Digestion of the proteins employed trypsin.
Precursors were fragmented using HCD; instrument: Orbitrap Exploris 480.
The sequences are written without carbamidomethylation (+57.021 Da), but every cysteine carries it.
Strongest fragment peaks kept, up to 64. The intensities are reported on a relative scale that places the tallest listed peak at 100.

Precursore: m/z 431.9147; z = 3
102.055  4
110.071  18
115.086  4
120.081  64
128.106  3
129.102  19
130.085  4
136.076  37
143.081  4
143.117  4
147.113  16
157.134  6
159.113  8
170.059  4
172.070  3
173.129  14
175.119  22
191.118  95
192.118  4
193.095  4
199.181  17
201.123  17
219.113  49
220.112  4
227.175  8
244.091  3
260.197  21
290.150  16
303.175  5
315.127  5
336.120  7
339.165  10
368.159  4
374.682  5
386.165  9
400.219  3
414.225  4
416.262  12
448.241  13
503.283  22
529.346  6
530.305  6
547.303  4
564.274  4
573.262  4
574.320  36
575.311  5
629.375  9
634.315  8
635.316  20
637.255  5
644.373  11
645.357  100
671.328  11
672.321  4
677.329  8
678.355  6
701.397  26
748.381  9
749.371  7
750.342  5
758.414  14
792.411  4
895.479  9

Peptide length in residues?
Its length is 12 residues.

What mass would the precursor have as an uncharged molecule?
In daltons, 1292.722, from (m/z − 1.00728) × 3.

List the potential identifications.
VTVVHEVNGIAR
Probability correct: 99%

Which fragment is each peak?
102.055,imm. E
110.071,imm. H
173.129,a2
175.119,y1
201.123,b2
416.262,y4
448.241,y8^2+
530.305,y5
629.375,y6
758.414,y7
895.479,y8
Likely co-fragmented peptide: AFAAGADLK (2+), giving y1 147.113, b2 219.113, y2 260.197, b3 290.150, y5 503.283, y6 574.320, y7 645.357